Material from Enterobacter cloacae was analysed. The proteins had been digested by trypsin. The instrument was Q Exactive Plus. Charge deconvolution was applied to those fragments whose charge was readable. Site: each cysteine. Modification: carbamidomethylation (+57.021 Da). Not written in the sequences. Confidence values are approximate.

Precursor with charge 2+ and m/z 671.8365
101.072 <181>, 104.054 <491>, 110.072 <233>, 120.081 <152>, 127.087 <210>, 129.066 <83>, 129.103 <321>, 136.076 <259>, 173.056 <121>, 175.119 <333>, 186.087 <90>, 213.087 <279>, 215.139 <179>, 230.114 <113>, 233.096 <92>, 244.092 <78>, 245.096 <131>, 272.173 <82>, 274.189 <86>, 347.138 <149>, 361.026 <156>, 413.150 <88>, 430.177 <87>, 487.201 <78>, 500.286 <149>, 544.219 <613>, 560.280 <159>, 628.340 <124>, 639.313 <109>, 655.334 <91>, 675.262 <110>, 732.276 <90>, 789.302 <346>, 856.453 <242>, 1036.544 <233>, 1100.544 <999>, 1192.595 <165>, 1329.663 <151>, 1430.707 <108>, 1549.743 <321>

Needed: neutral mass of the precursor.
1341.658 Da, found by subtracting 1.00728 from the m/z and multiplying the difference by 2.

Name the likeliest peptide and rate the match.
EIPM(+15.99)EVQPEVR
Confidence: 99%

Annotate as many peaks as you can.
imm Q (101.072); imm M (104.054); y1 (175.119); a2 (215.139); y2 (274.189); y4 (500.286); y5 (628.340); y7 (856.453); y9-CH4SO (1036.544); y9 (1100.544)

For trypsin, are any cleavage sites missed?
None were missed.